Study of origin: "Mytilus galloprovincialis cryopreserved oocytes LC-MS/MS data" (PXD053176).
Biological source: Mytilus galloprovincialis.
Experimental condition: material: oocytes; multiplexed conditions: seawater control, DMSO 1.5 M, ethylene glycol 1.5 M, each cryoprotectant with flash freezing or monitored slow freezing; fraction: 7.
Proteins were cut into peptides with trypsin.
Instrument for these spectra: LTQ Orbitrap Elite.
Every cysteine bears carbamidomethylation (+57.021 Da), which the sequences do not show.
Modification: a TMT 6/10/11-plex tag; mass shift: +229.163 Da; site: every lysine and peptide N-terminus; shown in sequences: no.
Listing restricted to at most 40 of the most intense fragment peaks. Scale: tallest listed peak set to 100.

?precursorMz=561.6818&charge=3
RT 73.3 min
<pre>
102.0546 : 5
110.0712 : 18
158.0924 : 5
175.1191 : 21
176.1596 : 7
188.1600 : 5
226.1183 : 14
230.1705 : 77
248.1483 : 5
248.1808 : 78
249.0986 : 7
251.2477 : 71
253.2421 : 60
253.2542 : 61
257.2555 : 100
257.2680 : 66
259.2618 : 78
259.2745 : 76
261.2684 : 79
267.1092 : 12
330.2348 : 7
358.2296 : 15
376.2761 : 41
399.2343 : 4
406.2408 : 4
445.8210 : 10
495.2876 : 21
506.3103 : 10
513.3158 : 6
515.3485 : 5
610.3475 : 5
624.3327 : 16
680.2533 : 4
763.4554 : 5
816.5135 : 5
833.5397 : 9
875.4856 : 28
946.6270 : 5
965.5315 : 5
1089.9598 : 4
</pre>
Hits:
#1 QHEIISTLKR - highly likely, 90%
Elemental formula: C69[13C]8H133N19[15N]2O20
Error: -0.5 ppm
Cleavages seen: 6 of 9
Assigned peaks:
ion	m/z
imm(E)	102.05
imm(H)	110.07
y(1)-NH3	158.09
y(1)	175.12
tag ion	230.17
b(2)^2+	248.15
a(1)	330.23
b(1)	358.23
b(2)	495.29
y(2)-NH3	515.35
b(3)	624.33
y(5)-NH3	816.51
y(5)	833.54
y(6)	946.63